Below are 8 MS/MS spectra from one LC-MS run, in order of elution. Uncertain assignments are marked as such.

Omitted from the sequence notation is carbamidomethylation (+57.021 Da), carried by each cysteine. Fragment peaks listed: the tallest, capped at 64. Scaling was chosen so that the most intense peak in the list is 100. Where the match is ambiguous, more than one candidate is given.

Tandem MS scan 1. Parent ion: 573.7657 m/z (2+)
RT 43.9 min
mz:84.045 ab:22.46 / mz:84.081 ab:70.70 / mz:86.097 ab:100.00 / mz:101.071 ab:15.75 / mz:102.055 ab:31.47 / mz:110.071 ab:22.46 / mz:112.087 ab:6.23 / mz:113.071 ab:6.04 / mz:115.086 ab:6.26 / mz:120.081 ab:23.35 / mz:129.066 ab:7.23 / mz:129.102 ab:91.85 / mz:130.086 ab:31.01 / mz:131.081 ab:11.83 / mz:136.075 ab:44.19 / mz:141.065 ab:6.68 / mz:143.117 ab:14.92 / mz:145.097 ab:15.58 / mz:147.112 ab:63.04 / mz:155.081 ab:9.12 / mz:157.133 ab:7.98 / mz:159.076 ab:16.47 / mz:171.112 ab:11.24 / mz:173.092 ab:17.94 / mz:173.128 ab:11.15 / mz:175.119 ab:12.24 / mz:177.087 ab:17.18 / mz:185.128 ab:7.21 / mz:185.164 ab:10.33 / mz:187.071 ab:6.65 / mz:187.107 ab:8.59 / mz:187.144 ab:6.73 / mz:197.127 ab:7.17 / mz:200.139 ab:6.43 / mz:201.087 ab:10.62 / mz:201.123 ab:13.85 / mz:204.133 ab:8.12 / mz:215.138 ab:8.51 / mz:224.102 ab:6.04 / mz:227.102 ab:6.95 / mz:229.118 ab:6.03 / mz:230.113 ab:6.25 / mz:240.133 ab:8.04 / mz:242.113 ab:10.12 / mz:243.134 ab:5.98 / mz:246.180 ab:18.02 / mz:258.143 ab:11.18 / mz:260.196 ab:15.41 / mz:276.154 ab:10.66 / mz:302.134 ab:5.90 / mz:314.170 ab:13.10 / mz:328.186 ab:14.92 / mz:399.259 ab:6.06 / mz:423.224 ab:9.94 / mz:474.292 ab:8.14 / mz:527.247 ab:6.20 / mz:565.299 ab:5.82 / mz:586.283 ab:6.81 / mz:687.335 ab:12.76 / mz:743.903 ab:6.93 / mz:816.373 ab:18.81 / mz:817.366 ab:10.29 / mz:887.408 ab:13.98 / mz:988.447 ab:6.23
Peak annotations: {"y1": 147.11, "y2": 276.15, "y3": 423.22, "y4": 586.28, "y5": 687.34, "y6": 816.37, "y7": 887.41, "y8": 988.45, "b2": 159.08, "y1-H2O": 129.10, "y1-NH3": 130.09, "y2-H2O": 258.14, "b2-H2O": 141.07, "b3-H2O": 242.11, "a2": 131.08, "int. TAE": 302.13, "immonium E-H2O": 84.05, "immonium K-NH3": 84.08, "immonium E": 102.06, "immonium F": 120.08, "immonium Y": 136.08}
Proposed peptide: GTTAETYFEK (high)
Share of listed intensity explained: 50%
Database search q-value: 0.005
Observed mass: 1145.517 Da

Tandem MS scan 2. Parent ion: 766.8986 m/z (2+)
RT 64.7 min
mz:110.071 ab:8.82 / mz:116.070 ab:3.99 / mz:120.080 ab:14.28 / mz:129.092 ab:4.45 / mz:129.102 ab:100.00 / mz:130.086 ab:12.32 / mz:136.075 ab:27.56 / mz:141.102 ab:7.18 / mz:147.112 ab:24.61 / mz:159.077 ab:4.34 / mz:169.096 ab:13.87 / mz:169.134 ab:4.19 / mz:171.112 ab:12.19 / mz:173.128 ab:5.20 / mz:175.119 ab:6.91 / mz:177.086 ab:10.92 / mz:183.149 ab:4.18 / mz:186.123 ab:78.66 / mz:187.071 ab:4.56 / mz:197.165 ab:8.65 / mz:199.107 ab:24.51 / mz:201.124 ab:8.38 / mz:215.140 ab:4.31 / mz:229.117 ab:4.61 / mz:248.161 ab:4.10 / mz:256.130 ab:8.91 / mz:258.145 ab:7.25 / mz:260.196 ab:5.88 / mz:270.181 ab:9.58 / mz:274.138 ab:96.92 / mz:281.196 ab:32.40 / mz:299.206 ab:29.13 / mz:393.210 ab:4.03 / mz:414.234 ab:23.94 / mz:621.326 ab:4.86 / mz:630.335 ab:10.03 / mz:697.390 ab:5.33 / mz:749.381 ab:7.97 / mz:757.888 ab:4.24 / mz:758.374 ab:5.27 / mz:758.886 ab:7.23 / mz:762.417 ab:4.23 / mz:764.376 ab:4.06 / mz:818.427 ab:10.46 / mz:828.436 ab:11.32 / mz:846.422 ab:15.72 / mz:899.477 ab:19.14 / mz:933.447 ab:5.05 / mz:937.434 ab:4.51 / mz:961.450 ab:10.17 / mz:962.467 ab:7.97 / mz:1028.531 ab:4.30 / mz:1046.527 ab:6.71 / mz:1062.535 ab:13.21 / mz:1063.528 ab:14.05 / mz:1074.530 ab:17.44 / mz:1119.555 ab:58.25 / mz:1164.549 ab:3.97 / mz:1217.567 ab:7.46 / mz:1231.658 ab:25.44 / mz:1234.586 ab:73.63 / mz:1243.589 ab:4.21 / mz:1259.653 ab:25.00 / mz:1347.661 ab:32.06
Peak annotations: none made
Proposed peptide: no confident match
Observed mass: 1531.783 Da

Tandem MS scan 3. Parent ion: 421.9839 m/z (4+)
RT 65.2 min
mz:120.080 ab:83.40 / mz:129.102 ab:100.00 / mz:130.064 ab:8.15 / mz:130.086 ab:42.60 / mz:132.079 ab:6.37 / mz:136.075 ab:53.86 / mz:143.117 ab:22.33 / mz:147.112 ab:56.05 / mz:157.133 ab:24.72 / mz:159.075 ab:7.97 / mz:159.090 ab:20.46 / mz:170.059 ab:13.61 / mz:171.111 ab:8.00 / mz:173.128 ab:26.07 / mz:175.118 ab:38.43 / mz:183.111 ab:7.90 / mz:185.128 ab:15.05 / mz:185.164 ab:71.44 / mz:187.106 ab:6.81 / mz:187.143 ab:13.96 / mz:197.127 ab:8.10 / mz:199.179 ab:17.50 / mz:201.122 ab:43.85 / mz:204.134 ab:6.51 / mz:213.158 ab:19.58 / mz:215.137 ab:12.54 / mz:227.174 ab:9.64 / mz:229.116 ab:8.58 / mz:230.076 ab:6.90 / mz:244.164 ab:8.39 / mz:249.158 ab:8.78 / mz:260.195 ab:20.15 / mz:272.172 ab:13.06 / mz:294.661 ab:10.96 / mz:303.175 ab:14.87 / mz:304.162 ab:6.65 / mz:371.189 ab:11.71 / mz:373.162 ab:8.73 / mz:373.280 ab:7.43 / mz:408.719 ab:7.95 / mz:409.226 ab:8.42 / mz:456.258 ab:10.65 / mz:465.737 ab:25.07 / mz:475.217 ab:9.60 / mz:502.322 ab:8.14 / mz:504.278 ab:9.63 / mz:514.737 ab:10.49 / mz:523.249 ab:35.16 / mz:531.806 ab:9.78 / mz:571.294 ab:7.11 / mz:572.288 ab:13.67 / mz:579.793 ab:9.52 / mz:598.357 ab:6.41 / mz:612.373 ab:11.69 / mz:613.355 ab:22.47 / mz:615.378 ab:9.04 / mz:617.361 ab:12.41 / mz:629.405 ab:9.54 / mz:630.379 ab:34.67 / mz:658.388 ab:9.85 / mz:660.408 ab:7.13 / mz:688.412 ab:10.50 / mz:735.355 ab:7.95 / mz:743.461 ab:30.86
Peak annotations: {"y1": 175.12, "y2": 304.16, "y5++": 294.66, "y7++": 408.72, "y8++": 465.74, "y9++": 523.25, "y10++": 579.79, "b13+++": 504.28, "y5-NH3": 571.29, "y9-NH3++": 514.74, "immonium W": 159.09}
Proposed peptide: VKWILDNVEGARER (high)
Share of listed intensity explained: 15%
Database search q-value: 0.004
Observed mass: 1683.906 Da

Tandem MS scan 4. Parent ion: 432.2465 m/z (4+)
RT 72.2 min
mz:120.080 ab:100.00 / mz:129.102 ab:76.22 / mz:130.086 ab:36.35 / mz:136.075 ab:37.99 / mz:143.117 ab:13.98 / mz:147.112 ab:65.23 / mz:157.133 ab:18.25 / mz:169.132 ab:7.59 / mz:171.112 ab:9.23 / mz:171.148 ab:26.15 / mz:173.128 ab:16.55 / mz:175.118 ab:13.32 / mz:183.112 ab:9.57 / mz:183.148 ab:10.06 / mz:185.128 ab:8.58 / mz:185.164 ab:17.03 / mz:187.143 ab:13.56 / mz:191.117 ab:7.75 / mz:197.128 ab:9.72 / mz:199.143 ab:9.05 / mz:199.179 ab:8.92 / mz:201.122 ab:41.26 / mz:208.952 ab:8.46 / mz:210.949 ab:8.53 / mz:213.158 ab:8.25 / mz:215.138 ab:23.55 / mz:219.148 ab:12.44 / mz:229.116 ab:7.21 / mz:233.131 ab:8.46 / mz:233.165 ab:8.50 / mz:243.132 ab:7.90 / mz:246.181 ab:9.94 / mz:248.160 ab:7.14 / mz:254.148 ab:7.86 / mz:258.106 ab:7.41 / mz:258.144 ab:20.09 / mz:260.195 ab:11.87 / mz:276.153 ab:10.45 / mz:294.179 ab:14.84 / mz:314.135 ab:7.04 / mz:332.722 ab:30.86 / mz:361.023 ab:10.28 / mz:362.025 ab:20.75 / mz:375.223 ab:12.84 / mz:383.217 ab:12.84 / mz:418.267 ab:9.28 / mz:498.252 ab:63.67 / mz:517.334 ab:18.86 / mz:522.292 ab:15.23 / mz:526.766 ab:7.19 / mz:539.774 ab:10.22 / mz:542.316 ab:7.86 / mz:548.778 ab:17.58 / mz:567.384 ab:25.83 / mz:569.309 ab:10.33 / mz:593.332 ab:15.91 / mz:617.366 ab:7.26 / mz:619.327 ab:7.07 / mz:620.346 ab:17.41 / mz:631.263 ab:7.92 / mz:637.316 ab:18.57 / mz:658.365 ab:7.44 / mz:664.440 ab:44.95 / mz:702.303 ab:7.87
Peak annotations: {"y1": 147.11, "y2": 246.18, "y4": 418.27, "y5": 517.33, "b8++": 498.25, "b9++": 548.78, "y1-H2O": 129.10, "y1-NH3": 130.09, "y4-NH3++": 201.12, "b9-H2O++": 539.77, "immonium Y": 136.08}
Proposed peptide: RRYAYLGDTIVATVK (high)
Share of listed intensity explained: 33%
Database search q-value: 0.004
Observed mass: 1724.957 Da

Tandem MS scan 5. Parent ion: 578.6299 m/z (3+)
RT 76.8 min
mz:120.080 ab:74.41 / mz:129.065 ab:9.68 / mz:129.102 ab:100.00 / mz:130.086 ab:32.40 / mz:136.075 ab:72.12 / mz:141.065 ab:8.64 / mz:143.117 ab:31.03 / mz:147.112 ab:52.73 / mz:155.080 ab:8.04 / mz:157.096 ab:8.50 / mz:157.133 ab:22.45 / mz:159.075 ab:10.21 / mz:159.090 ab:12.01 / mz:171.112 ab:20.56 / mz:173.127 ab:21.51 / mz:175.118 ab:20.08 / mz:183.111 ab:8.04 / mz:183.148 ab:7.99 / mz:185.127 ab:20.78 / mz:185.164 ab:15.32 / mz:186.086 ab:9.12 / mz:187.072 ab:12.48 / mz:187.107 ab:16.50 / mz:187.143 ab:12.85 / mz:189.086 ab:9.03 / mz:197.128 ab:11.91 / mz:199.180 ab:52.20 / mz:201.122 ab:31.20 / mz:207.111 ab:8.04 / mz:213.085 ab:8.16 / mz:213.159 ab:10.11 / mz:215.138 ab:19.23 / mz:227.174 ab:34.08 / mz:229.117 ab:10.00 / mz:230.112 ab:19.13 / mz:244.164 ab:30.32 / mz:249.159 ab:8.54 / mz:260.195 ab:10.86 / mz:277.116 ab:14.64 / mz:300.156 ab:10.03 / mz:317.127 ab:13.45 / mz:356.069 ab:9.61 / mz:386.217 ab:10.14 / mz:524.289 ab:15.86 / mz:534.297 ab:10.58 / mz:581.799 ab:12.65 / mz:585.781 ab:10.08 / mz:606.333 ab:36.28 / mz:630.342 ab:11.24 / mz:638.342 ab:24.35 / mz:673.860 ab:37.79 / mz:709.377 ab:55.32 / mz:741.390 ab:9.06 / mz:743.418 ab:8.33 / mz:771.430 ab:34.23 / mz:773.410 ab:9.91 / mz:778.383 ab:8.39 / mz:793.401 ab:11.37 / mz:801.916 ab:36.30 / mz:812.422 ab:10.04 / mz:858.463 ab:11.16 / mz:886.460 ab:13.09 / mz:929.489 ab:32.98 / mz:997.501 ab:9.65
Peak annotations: {"y1": 175.12, "y7": 778.38, "y9++": 524.29, "y10++": 581.80, "y11++": 638.34, "y12++": 673.86, "y13++": 709.38, "y14++": 773.41, "y15++": 801.92, "b3": 317.13, "y15-NH3++": 793.40, "int. ALD": 300.16, "immonium F": 120.08}
Proposed peptide: MGQAALDRLGNGEFVR (very high)
Share of listed intensity explained: 25%
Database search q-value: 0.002
Observed mass: 1732.868 Da

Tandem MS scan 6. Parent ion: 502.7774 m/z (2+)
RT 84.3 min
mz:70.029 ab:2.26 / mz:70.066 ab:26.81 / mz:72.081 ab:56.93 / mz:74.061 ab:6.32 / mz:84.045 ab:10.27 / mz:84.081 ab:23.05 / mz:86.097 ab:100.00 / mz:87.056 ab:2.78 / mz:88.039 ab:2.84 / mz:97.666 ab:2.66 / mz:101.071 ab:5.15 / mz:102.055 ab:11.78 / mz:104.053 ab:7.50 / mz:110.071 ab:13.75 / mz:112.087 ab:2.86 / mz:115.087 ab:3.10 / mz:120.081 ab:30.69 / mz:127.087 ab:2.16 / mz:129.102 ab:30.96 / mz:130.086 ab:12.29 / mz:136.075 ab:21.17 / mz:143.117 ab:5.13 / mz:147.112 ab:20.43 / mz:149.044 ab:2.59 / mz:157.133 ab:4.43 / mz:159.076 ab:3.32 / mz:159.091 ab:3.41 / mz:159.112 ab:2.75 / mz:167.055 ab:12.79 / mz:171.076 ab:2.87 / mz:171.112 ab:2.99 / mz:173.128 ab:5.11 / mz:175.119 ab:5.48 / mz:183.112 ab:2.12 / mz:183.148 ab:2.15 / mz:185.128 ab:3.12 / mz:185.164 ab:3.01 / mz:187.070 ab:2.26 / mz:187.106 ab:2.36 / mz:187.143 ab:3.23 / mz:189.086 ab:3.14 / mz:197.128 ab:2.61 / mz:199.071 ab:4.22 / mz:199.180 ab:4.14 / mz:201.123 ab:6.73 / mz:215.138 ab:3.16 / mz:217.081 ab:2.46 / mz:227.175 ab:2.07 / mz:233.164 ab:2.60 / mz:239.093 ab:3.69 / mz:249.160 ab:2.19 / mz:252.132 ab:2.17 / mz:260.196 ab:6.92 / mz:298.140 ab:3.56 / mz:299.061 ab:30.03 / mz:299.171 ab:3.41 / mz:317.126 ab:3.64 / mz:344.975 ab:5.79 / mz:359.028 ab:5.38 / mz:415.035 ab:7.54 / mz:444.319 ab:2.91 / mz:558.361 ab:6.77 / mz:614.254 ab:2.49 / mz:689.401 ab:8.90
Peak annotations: {"y1": 147.11, "y2": 260.20, "y4": 444.32, "y5": 558.36, "y6": 689.40, "b2": 217.08, "y1-H2O": 129.10, "y1-NH3": 130.09, "b2-H2O": 199.07, "b3-H2O": 298.14, "b6-H2O": 614.25, "a1": 102.06, "a2": 189.09, "int. AL-CO": 157.13, "int. SV-CO": 159.11, "int. AL": 185.13, "int. SV": 187.11, "int. LL-CO": 199.18, "int. LL": 227.18, "int. NAL": 299.17, "int. MNA": 317.13, "immonium V": 72.08, "immonium E-H2O": 84.05, "immonium K-NH3": 84.08, "immonium L/I": 86.10, "immonium N": 87.06, "immonium M": 104.05}
Proposed peptide: ESVMNALLK (high)
Share of listed intensity explained: 58%
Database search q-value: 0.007
Observed mass: 1003.540 Da

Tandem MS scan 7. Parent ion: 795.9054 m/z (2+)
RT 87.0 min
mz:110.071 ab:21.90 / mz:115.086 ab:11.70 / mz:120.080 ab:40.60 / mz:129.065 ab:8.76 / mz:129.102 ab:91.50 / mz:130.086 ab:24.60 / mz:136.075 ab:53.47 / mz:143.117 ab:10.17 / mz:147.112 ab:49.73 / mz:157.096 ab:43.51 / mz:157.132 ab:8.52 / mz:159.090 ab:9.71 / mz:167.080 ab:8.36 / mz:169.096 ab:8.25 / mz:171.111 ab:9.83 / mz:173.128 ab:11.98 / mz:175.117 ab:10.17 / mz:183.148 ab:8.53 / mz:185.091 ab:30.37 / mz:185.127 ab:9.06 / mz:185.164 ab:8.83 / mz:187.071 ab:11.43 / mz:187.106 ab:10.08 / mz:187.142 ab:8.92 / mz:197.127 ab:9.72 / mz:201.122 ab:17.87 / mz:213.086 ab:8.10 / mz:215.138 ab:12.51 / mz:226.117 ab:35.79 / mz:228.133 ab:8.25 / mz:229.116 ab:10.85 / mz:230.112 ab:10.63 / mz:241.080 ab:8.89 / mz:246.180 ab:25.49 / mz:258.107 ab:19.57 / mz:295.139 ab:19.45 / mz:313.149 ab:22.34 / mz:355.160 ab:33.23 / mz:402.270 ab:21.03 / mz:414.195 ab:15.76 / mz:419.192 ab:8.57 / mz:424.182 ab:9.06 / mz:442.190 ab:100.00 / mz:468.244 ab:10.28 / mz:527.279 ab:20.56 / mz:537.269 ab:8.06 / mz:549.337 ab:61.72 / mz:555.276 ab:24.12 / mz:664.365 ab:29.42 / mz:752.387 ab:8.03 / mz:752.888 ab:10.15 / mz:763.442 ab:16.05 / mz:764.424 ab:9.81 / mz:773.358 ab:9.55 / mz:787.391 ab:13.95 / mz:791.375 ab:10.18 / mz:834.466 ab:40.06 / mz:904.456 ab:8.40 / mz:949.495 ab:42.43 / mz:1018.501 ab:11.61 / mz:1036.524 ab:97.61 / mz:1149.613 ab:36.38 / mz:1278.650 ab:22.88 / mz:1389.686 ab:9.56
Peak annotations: none made
Proposed peptide: unassigned
Observed mass: 1589.796 Da

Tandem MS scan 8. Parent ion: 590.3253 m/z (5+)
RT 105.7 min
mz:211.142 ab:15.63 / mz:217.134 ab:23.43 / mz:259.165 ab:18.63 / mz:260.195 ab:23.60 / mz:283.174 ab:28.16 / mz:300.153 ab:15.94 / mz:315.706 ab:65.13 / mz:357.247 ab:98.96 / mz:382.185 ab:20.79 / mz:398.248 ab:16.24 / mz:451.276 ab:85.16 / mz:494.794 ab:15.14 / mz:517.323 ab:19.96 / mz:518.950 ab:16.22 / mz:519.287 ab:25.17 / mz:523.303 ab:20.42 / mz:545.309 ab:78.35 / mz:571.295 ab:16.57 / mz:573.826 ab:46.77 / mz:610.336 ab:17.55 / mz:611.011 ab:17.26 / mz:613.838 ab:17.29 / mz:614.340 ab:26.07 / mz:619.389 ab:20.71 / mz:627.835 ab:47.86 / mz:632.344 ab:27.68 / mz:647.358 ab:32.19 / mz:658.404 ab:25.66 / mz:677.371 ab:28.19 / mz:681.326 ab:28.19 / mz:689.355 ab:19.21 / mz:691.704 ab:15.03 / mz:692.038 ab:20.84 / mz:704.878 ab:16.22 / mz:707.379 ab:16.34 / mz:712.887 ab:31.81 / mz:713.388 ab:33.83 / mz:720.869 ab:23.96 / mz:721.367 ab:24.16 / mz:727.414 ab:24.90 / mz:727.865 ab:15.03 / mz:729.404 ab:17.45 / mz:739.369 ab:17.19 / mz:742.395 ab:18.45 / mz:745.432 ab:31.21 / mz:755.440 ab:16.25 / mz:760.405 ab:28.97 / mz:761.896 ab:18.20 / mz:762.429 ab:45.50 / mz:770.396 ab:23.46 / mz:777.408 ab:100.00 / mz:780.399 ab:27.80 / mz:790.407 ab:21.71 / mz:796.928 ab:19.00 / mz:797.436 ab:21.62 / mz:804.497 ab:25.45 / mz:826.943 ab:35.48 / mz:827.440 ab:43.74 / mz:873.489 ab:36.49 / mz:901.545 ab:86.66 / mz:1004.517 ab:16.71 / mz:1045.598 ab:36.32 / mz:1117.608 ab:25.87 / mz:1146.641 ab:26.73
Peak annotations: {"b3": 398.25, "b4": 545.31, "b5": 658.40, "b6": 745.43, "b7": 873.49, "b9": 1117.61, "b10++": 627.84, "b11++": 677.37, "b12++": 712.89, "b13++": 777.41, "b14++": 826.94, "b6-H2O": 727.41, "a4": 517.32, "int. PGK": 283.17, "int. VAE": 300.15, "int. PFH": 382.19, "b12++ isotope": 713.39, "b14++ isotope": 827.44}
Proposed peptide: IQRFLSQPFHVAEVFTGSPGKYVALR (high)
Share of listed intensity explained: 34%
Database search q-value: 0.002
Observed mass: 2946.590 Da

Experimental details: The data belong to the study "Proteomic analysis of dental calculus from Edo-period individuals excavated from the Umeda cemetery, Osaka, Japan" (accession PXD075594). Palaeoproteomic analysis of dental calculus from premodern commoners buried in an urban cemetery, used to identify dietary proteins and assess the accessibility of food items. Calculus from each individual was extracted separately, and EDTA and pellet fractions were analysed by LC-MS/MS alongside bone collagen stable isotope analysis. Recorded for this sample: organism: Homo sapiens; material: dental calculus (archaeological). The protease here was trypsin. Instrument used: Q Exactive Plus. Fragmentation used: HCD.